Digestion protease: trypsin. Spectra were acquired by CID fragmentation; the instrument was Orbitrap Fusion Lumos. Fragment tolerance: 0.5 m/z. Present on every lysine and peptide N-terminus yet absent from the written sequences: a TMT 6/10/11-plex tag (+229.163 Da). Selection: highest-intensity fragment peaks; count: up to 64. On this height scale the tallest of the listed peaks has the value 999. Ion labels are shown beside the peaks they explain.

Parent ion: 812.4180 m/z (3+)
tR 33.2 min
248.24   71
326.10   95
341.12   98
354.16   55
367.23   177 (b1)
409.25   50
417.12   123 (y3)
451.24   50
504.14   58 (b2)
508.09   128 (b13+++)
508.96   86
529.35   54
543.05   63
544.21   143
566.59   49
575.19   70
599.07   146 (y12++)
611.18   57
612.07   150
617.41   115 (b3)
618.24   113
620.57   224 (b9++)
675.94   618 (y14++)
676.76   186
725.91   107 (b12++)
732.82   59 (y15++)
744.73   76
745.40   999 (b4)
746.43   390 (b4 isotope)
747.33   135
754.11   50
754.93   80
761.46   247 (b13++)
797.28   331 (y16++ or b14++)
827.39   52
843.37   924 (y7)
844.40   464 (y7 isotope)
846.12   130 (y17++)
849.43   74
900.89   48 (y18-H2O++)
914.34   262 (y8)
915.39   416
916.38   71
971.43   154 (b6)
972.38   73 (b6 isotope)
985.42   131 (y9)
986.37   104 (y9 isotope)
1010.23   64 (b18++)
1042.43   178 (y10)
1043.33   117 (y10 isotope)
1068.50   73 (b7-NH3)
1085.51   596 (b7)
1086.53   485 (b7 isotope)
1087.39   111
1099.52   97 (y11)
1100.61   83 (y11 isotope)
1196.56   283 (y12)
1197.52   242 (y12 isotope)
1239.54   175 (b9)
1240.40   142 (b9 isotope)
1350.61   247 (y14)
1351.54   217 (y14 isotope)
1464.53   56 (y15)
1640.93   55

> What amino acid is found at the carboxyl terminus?
Arginine [R].

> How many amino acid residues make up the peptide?
Residue count: 21.

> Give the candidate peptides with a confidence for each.
HHLQPENPGPGGAAPSLEQNR (near certain, 99%)

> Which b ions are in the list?
b1, b2, b3, b4, b6, b7, b9, b12, b13 and b18.

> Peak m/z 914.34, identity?
mz=914.34; ion=y8; description=the last 8 residues (APSLEQNR), charge 1+

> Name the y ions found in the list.
y3, y7, y8, y9, y10, y11, y12, y14, y15 and y17.